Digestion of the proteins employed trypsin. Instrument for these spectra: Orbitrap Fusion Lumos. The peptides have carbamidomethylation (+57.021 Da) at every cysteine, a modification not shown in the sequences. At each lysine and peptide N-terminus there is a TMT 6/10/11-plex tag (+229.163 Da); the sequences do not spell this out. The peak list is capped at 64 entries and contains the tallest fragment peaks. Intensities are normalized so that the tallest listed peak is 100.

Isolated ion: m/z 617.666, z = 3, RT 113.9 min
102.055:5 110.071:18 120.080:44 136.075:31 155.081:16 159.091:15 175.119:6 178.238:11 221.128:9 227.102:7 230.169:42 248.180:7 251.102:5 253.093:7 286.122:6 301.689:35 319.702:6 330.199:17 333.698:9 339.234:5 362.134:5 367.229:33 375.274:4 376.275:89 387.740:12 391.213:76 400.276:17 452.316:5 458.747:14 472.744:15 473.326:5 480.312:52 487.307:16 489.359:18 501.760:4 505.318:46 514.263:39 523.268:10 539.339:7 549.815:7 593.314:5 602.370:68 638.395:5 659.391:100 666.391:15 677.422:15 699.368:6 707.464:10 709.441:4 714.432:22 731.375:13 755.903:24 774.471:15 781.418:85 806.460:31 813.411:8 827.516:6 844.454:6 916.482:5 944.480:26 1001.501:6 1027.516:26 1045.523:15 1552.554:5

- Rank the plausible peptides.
  HLWDYTFGPEK (prob. 99%)

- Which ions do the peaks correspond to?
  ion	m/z
imm. E	102.06
imm. H	110.07
imm. F	120.08
imm. Y	136.08
internal GP	155.08
imm. W	159.09
internal PE	227.10
cleaved tag	230.17
y3^2	301.69
y4^2	330.20
b3^2	333.70
a1	339.23
b1	367.23
y1	376.28
b4^2	391.21
a2	452.32
b5^2	472.74
b2	480.31
y2-H2O	487.31
y2	505.32
b6-H2O^2	514.26
b6^2	523.27
y3	602.37
a3	638.40
y4	659.39
b3	666.39
b4	781.42
y5	806.46
a5	916.48
b5	944.48
b6-H2O	1027.52
b6	1045.52
Likely co-fragmented peptide: SLVANLAAANCYK [z=3] - y2 539.34, y3 699.37, b5 714.43, y4 813.41, b6 827.52